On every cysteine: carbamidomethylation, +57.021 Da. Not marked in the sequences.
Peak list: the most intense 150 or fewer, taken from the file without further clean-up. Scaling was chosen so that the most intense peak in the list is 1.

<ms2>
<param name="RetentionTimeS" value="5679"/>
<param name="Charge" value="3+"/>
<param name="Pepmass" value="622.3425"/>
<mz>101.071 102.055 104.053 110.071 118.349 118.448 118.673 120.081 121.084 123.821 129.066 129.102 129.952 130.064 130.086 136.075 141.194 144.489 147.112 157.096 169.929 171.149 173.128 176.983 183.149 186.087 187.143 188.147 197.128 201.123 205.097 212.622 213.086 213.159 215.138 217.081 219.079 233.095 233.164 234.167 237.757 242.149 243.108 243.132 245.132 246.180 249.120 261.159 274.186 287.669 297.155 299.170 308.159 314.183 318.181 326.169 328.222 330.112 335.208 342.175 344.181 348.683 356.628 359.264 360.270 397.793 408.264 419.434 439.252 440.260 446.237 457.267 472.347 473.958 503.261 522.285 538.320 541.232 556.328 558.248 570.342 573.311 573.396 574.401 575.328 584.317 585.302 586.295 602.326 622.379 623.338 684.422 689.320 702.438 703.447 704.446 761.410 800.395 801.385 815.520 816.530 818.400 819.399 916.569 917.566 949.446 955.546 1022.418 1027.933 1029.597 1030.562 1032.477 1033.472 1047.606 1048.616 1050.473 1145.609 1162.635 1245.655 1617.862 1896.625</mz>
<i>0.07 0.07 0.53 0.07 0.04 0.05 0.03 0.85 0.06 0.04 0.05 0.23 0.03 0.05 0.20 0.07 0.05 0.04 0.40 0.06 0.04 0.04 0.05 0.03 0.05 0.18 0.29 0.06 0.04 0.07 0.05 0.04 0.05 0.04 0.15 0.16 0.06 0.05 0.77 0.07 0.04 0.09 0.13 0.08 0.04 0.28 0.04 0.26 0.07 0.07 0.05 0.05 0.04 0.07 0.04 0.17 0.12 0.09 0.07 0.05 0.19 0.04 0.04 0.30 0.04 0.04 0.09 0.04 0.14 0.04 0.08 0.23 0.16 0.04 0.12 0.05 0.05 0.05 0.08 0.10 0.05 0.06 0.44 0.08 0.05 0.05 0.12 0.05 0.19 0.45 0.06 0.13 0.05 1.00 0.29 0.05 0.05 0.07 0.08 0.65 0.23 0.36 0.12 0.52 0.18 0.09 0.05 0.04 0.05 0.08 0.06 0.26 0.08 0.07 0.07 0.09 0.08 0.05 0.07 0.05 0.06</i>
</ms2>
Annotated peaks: 702.438 y6, 120.081 imm F, 233.164 a2, 815.520 y7, 104.053 imm M, 916.569 y8, 573.396 y5, 147.112 y1, 818.400 b8, 359.264 y3, 187.143 int TI-CO, 703.447 y6 iso1, 246.180 y2, 261.159 b2, 1032.477 b10-H2O, 816.530 y7 iso1, 457.267 int IETI, 129.102 y1-H2O, 130.086 y1-NH3, 602.326 b6, 344.181 int TIE, 917.566 y8 iso1, 186.087 int GQ, 326.169 int TIE-H2O, 472.347 y4, 217.081 int TD, 215.138 int TI, 243.108 int GQG, 684.422 y6-H2O, 819.399 b8 iso1, 328.222 int TIL, 585.302 b6-NH3, 503.261 b5, 949.446 b9, 408.264 y7++, 446.237 b4, 574.401 y5 iso1, 243.132 int IE, 1029.597 y9-H2O, 1033.472 b10-H2O iso1, 1145.609 y10-NH3, 201.123 int VT, 800.395 b8-H2O, 1047.606 y9, 234.167 a2 iso1, 102.055 imm E, 1048.616 y9 iso1, 101.071 imm Q, 157.096 int GV, 121.084 imm F iso1, 573.311 y10-NH3++, 188.147 int TI-CO iso1, 584.317 b6-H2O, 1162.635 y10, 704.446 y6 iso2, 173.128 int VT-CO, 233.095 int MT, 342.175 int GQGV, 299.170 int LGQ, 197.128 int TI-H2O, 318.181 b3, 213.159 int LV, 360.270 y3 iso1
Best match: FLGQGVTDMTIETILVK (prob. 0.99)
PTMs: none
Formula: C84H141N19O26S
Mass error: +2.2 ppm
Explained intensity: 77%
Observed mass: 1864.006 Da
Order not fixed by the main ion series: F1-L2

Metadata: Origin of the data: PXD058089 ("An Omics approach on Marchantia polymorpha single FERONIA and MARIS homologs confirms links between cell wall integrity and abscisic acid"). Sampled organism(s): Marchantia polymorpha. Digestion was done with trypsin. Spectra were recorded on Q Exactive Plus using HCD fragmentation.